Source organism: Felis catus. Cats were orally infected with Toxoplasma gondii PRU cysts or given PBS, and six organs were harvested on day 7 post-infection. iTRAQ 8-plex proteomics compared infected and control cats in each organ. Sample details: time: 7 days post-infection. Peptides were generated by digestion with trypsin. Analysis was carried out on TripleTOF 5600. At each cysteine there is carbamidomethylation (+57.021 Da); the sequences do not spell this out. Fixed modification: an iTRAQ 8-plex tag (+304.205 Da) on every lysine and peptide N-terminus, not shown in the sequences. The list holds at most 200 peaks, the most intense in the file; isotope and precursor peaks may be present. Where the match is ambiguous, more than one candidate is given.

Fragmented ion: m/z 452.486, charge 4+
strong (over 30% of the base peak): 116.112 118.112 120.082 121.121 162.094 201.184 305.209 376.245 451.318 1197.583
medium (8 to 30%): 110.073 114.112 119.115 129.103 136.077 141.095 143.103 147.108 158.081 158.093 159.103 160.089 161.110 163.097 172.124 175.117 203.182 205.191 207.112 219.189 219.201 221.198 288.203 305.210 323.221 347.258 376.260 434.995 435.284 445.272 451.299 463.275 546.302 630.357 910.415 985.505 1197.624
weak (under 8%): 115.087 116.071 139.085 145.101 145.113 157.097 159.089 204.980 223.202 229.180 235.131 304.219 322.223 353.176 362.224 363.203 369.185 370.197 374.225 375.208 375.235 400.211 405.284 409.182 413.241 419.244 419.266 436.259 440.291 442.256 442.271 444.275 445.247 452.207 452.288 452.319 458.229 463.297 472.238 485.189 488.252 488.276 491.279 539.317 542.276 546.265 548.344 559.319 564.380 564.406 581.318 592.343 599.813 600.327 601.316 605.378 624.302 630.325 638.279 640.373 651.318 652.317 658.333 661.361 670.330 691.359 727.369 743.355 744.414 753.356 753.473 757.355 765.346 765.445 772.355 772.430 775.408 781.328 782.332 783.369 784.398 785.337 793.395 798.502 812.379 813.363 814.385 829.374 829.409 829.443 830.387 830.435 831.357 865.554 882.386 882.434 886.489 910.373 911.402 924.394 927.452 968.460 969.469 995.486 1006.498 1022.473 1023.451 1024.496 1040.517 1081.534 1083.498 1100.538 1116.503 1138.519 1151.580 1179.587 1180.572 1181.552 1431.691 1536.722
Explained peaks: reporter ion (114.112), reporter ion (116.112), reporter ion (118.112), reporter ion (119.115), reporter ion (121.121), y1-NH3+ (158.093), y1+ (175.117), y2+ (288.203), whole tag (305.210), int PDR (369.185), b1+ (376.245), y3-NH3+ (400.211), a2+ (435.284), b2-H2O+ (445.272), b2+ (463.275), int PEEE (485.189), b3-H2O+ (592.343), y7-NH3+ (812.379), y7+ (829.409), y8-NH3+ (968.460), y8-NH3+ iso1 (969.469), y8+ (985.505), y9-NH3+ (1083.498), y9+ (1100.538), y10-H2O+ (1179.587), y10-NH3+ (1180.572), y10+ (1197.583), y12+ (1431.691)
Suggested sequence: ASFPDRGPEEELR
Confidence in the match: 0.99
Not ruled out: none in contention
Theoretical neutral mass: 1805.9215 Da
Explained intensity: 30%
Protein: N-terminal asparagine amidase (NTAN1, A0ABI7Y0K8)
Protein's organism: Felis catus
Observed mass: 1805.915 Da